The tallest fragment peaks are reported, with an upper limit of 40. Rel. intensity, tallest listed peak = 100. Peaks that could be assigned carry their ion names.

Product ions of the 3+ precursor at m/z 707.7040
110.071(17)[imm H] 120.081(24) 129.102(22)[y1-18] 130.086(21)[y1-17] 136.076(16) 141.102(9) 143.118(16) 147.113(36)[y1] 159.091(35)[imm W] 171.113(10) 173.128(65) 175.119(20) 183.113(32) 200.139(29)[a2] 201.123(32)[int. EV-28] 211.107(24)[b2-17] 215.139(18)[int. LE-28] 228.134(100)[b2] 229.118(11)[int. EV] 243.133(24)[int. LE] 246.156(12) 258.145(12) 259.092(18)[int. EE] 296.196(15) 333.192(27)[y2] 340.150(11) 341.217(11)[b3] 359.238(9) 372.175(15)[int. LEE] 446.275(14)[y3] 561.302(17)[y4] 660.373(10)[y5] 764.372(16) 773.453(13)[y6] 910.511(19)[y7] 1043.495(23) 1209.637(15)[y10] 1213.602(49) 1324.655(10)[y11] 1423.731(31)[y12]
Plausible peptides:
1. INLEEVVDNNAHLVDLWK: very strong
Monoisotopic mass: 2120.0902 Da; Precursor mass error: -0.0 ppm; Matched intensity: 63%; Observed mass: 2120.090 Da; Stretches of unproven order: I1-N2, E4-V6, N9-A11

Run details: Species in the dataset: Spodoptera frugiperda and Trichoplusia ni. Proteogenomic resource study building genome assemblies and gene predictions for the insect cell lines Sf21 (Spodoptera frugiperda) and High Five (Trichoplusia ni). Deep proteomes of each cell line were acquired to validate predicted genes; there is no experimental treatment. The sample: strain: Sf21; material: cells; extract: tryptic peptides, high pH reversed-phase prefractionated; method: MaxQuant Andromeda peak list, HCD FTMS. Enzyme: trypsin. Fragments with a clear isotope pattern were recalculated as singly charged ions.